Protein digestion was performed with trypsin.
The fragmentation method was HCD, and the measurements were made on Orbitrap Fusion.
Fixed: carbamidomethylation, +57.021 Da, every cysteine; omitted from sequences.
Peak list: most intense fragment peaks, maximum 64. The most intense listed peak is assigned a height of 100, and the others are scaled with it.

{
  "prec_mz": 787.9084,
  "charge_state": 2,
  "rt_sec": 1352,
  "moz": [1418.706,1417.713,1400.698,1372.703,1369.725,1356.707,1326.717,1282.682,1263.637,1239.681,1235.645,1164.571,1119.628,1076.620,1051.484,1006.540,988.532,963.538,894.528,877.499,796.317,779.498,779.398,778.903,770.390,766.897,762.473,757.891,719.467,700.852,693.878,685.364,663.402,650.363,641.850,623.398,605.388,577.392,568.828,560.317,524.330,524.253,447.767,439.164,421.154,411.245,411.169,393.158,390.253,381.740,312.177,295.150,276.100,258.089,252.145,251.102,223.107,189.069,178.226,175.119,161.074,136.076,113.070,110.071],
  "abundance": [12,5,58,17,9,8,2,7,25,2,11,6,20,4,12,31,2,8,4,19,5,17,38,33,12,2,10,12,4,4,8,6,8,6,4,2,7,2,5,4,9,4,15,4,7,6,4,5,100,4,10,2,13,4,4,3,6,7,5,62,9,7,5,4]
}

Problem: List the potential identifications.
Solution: GMSYLEDVRLVHR
How sure: firm, 99%

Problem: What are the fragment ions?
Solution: 110.071: Imm-H | 136.076: Imm-Y | 161.074: a2 | 175.119: y1 | 189.069: b2 | 223.107: int SY-CO | 251.102: int SY | 258.089: b3-H2O | 276.100: b3 | 295.150: y2-NH3 | 312.177: y2 | 381.740: y6-NH3^2 | 390.253: y6^2 | 411.169: a4 | 411.245: y3 | 421.154: b4-H2O | 439.164: b4 | 447.767: y7^2 | 524.330: y4 | 560.317: y9-NH3^2 | 568.828: y9^2 | 641.850: y10-NH3^2 | 650.363: y10^2 | 663.402: y5-NH3 | 685.364: y11-NH3^2 | 693.878: y11^2 | 700.852: b12^2 | 762.473: y6-NH3 | 778.903: p-H2O^2 | 779.398: p-NH3^2 | 779.498: y6 | 796.317: b7 | 877.499: y7-NH3 | 894.528: y7 | 1006.540: y8-NH3 | 1051.484: b9 | 1119.628: y9-NH3 | 1164.571: b10 | 1235.645: a11 | 1263.637: b11 | 1282.682: y10-NH3 | 1369.725: y11-NH3 | 1372.703: a12 | 1400.698: b12